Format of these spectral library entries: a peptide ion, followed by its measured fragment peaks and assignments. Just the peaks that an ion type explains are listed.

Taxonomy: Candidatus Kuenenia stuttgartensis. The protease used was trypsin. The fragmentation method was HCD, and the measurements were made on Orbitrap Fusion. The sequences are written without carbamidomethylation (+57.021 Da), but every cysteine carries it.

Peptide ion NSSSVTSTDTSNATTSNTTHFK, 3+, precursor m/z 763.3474
mass 157.062, y 28, ann int SS-H2O
mass 174.088, y 53, ann a2+
mass 175.072, y 7, ann int SS
mass 184.073, y 9, ann b2-H2O+
mass 185.057, y 8, ann b2-NH3+
mass 189.088, y 13, ann int TS
mass 202.083, y 100, ann b2+
mass 217.083, y 7, ann int TD
mass 271.105, y 20, ann b3-H2O+
mass 289.116, y 10, ann b3+
mass 294.183, y 27, ann y2+
mass 358.137, y 42, ann b4-H2O+
mass 375.189, y 9, ann int SSVT
mass 376.148, y 7, ann b4+
mass 405.163, y 16, ann int TSTD
mass 431.242, y 26, ann y3+
mass 457.206, y 21, ann b5-H2O+
mass 532.291, y 15, ann y4+
mass 558.254, y 7, ann b6-H2O+
mass 633.339, y 14, ann y5+
mass 705.340, y 9, ann y13++
mass 747.382, y 18, ann y6+
mass 804.372, y 7, ann y15-H2O++
mass 804.871, y 9, ann y15-NH3++
mass 813.378, y 19, ann y15++
mass 834.415, y 47, ann y7+
mass 848.386, y 7, ann y16-NH3++
mass 856.894, y 23, ann y16++
mass 898.413, y 14, ann y17-H2O++
mass 907.418, y 68, ann y17++
mass 935.463, y 62, ann y8+
mass 956.952, y 16, ann y18++
mass 1000.468, y 15, ann y19++
mass 1035.479, y 8, ann y20-NH3++
mass 1036.511, y 89, ann y9+
mass 1043.984, y 16, ann y20++
mass 1107.548, y 47, ann y10+
mass 1221.591, y 36, ann y11+
mass 1308.624, y 34, ann y12+
mass 1409.672, y 19, ann y13+
mass 1524.701, y 12, ann y14+
Certainty: near certain, 99%

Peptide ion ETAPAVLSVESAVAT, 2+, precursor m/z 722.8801
mass 120.066, y 55, ann y1+
mass 173.093, y 83, ann y2-H2O+
mass 191.104, y 98, ann y2+
mass 213.088, y 63, ann b2-H2O+
mass 231.099, y 21, ann b2+
mass 258.146, y 20, ann int SAV
mass 268.167, y 65, ann int PAV
mass 272.162, y 35, ann y3-H2O+
mass 284.126, y 52, ann b3-H2O+
mass 381.179, y 35, ann b4-H2O+
mass 381.252, y 47, ann int PAVL
mass 387.190, y 19, ann int VESA
mass 452.216, y 96, ann b5-H2O+
mass 470.227, y 25, ann b5+
mass 551.285, y 100, ann b6-H2O+
mass 569.296, y 91, ann b6+
mass 664.370, y 62, ann b7-H2O+
mass 682.381, y 38, ann b7+
mass 745.377, y 22, ann y8-H2O+
mass 751.402, y 40, ann b8-H2O+
mass 769.413, y 19, ann b8+
mass 850.471, y 28, ann b9-H2O+
mass 868.482, y 18, ann b9+
mass 1066.547, y 45, ann b11-H2O+
mass 1137.584, y 35, ann b12-H2O+
Certainty: near certain, 99%